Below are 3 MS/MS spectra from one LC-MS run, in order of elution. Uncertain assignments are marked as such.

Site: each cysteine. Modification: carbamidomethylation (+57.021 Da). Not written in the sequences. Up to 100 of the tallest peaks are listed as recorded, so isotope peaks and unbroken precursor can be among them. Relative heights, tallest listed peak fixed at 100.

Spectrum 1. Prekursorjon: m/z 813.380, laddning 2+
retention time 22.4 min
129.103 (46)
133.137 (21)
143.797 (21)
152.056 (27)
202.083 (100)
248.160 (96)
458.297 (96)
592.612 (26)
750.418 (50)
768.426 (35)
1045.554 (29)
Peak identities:
y2 +TK 248.16
y4 +PI 458.30
b2 +NS 202.08
y1-H2O 129.10
y8-H3PO4 768.43
Leading candidate: NSSQTGGKPGSS(ph)PITK
Chance of being right: 80%
Competing matches: NSSQTGGKPGS(ph)SPITK [10%]
The site of the modification is ambiguous.
Taxon: Mus musculus; Neutral mass: 1624.745 Da

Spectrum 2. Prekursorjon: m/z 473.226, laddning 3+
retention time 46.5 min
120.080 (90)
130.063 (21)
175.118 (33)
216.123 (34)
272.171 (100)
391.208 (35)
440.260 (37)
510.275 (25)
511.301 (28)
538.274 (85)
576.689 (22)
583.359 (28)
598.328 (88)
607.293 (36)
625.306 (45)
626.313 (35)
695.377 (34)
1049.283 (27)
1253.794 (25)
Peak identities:
y1 +R 175.12
y2 +P 272.17
b3 +RFS 391.21
b4 +F 538.27
b5 +S 625.31
y4-H3PO4 440.26
y5-H3PO4 511.30
y6-H3PO4 598.33
y7-H3PO4 695.38
b5-H2O 607.29
immonium F 120.08
b5 13C 626.31
Leading candidate: RFSFSPSAVS(ph)PR
Chance of being right: 99%
Monoisotopic mass: 1416.6551 Da; Taxon: Mus musculus; Neutral mass: 1416.656 Da

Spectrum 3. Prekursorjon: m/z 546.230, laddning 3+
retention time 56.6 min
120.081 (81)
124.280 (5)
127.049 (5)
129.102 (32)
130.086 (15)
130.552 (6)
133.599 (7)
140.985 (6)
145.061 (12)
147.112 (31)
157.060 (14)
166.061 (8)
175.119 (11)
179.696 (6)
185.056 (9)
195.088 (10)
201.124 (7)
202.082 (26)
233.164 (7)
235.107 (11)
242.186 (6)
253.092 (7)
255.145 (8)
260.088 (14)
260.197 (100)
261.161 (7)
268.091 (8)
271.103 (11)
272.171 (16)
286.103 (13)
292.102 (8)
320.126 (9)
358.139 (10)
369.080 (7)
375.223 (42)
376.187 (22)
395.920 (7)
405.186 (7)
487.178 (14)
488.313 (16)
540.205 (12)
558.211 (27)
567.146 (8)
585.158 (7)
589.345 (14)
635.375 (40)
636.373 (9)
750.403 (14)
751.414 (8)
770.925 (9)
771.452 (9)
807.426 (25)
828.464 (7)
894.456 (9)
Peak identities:
y1 +K 147.11
y2 +L 260.20
y3 +D 375.22
y4 +L 488.31
y5 +F 635.38
y6 +D 750.40
y7 +G 807.43
y8 +S 894.46
b2 +SN 202.08
b3 +S(ph) 369.08
b5 +SE 585.16
y1-H2O 129.10
y1-NH3 130.09
y2-H2O 242.19
b2-NH3 185.06
b3-H3PO4 271.10
b4-H3PO4 358.14
b5-H3PO4 487.18
b5-H2O 567.15
b6-H3PO4 558.21
internal SG-H2O 127.05
internal SG 145.06
internal FL-CO 233.16
internal SGD 260.09
internal FL 261.16
internal GDF 320.13
internal DFL 376.19
immonium F 120.08
y5 13C 636.37
Leading candidate: SNS(ph)SEASSGDFLDLK
Chance of being right: 90%
Competing matches: SNSS(ph)EASSGDFLDLK [5%]
The site of the modification is ambiguous.
Monoisotopic mass: 1635.6665 Da; Taxon: Mus musculus; Neutral mass: 1635.668 Da

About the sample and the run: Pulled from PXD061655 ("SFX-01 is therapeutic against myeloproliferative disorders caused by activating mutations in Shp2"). The origin of the sample is Mus musculus. Conditions of this sample: material: CD11b+ myeloid bone marrow cells; genotype: Ptpn11 D61G heterozygous; time: 2 h; medium: serum-free medium; extract: TiO2-enriched phosphopeptides. Protease for the digest: trypsin. Acquisition was done on Q Exactive.